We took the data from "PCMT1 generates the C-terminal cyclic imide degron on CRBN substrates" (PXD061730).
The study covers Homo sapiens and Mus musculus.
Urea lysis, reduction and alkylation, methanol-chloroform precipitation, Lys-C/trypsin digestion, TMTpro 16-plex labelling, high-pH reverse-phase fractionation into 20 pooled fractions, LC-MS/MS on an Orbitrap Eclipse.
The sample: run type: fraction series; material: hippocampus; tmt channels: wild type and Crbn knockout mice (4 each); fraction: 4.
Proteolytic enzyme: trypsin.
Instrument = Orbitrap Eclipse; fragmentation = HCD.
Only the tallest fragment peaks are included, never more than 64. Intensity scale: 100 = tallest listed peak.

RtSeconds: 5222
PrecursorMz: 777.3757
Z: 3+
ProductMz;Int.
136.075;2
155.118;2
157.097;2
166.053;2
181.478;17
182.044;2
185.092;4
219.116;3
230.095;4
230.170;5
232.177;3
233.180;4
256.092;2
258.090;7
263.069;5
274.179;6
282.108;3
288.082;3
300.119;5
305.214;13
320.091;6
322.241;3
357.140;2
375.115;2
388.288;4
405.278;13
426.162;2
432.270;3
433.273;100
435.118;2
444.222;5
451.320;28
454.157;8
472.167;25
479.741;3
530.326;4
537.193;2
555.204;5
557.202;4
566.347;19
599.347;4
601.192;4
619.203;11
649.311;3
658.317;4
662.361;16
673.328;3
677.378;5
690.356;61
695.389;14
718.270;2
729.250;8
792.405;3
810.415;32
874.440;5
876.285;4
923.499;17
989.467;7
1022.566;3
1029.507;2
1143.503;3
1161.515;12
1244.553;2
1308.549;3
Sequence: [TMTpro]-QPC[Carbamidomethyl]PSDGDM[Oxidation]VIDEDK[TMTpro] [0.99]
Mods: a TMTpro tag on the N-terminus, carbamidomethylation on C3, oxidation on M9 and a TMTpro tag on K15
Elemental formula: C84[13C]14H158N20[15N]4O36S2
Backbone bonds with an ion: 12 of 14
Source protein: PC4 and SFRS1-interacting protein (Psip1, Q99JF8)
Protein positions: 201-215
Protein's organism: Mus musculus
Neutral mass: 2329.105 Da
Fragment annotation: internal-PS-CO (157.10), internal-PS (185.09), internal-PC[Carbamidomethyl]-CO (230.10), internal-PC[Carbamidomethyl] (258.09), internal-DM[Oxidation] (263.07), internal-PSD-H2O (282.11), internal-DGD (288.08), internal-PSD (300.12), intact tag (305.21), internal-GDM[Oxidation] (320.09), internal-PSDG (357.14), internal-SDGD (375.12), a1 (405.28), b1 (433.27), internal-DGDM[Oxidation] (435.12), y1 (451.32), internal-PSDGD (472.17), b2 (530.33), internal-PC[Carbamidomethyl]PSD (557.20), y2 (566.35), internal-PSDGDM[Oxidation] (619.20), a3 (662.36), b3-NH3 (673.33), y3-H2O (677.38), b3 (690.36), y3 (695.39), y4-H2O (792.41), y4 (810.42), b5 (874.44), y5 (923.50), b6 (989.47), y6 (1022.57), b8-H2O (1143.50), b8 (1161.52), b9-CH4SO (1244.55), b9 (1308.55)